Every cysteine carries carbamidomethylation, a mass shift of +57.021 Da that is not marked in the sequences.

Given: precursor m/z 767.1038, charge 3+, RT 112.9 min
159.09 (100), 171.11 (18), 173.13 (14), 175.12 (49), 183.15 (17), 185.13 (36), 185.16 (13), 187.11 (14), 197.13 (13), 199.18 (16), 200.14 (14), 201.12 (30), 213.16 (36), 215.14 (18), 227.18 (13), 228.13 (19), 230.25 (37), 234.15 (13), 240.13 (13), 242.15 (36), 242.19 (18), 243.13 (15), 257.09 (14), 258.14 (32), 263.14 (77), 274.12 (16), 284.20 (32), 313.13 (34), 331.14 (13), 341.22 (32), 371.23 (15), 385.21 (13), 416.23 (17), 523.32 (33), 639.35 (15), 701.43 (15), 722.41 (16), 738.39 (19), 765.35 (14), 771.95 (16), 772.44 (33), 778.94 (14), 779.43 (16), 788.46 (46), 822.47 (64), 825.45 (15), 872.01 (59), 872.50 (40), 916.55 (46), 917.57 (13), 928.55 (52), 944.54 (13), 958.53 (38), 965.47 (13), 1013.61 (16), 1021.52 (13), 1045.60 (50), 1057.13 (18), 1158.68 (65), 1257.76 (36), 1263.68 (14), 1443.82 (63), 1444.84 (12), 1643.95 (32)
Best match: WSGLLVTVGEVLEKSLLNVSR
Certainty: near certain
Modifications: none; Formula: C104H175N27O31; Theoretical neutral mass: 2298.2947 Da; Share of listed intensity explained: 63%; Cleavages seen: 15 of 20; From protein: Protein PRRC1 (PRRC1, Q96M27); Protein positions: 389-409; Taxon: Homo sapiens; Observed mass: 2298.290 Da
Peak annotations:
m/z 175.12: y1 +R
m/z 701.43: y6
m/z 788.46: y7 +S
m/z 916.55: y8 +K
m/z 1045.60: y9 +E
m/z 1158.68: y10 +L
m/z 1257.76: y11 +V
m/z 1443.82: y13 +GE
m/z 722.41: y13^2
m/z 771.95: y14^2 +V
m/z 1643.95: y15 +T
m/z 822.47: y15^2
m/z 872.01: y16^2 +V
m/z 928.55: y17^2 +L
m/z 1013.61: y19^2 +GL
m/z 1057.13: y20^2 +S
m/z 274.12: b2 +WS
m/z 331.14: b3 +G
m/z 313.13: b3-H2O
m/z 171.11: internal GL
m/z 173.13: internal VT-CO
m/z 187.11: internal VS
m/z 199.18: internal LL-CO
m/z 200.14: internal LN-CO
m/z 201.12: internal VT
m/z 215.14: internal LE-CO
m/z 227.18: internal LL
m/z 228.13: internal LN
m/z 240.13: internal EK-H2O
m/z 243.13: internal LE
m/z 258.14: internal EK
m/z 284.20: internal GLL
m/z 341.22: internal LLN
m/z 371.23: internal LEK
m/z 385.21: internal VGEV
m/z 159.09: imm(W)

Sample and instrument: Sample origin: Homo sapiens. Experimental condition: material: lung tissue; clinical group: lung adenocarcinoma tumor; method: nanoLC-MS/MS, Q Exactive Plus, data-dependent, label-free. Digestion of the proteins employed trypsin. Fragmentation was done with HCD.